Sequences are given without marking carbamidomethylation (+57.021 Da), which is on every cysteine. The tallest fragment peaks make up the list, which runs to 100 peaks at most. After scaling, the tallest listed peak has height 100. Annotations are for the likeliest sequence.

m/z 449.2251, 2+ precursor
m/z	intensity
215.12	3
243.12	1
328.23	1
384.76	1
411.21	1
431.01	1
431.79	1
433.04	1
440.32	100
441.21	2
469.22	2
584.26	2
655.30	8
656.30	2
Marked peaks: 440.32: prec-H2O++, 655.30: y6+, 215.12: a2+, 656.30: y6+ M+1
Hits: {"EIADQHGK": "99%"}
Molecular formula: C37H60N12O14; Error: +0.5 ppm; Explained intensity: 89%; Backbone bonds with an ion: 1 of 7; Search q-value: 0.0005; Source protein: Glutamine synthetase (glnA4, A0A045IFV7); Residues: 241-248

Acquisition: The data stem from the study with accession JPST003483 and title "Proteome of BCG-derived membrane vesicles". Sample organism: Mycobacterium tuberculosis variant bovis BCG. Experimental condition: strain: BCG; material: membrane vesicles; extract: SDS-PAGE in-gel tryptic digest. The digestion used trypsin. MS instrument: LTQ Orbitrap Velos Pro. Expect fragment mass errors of up to 0.5 m/z.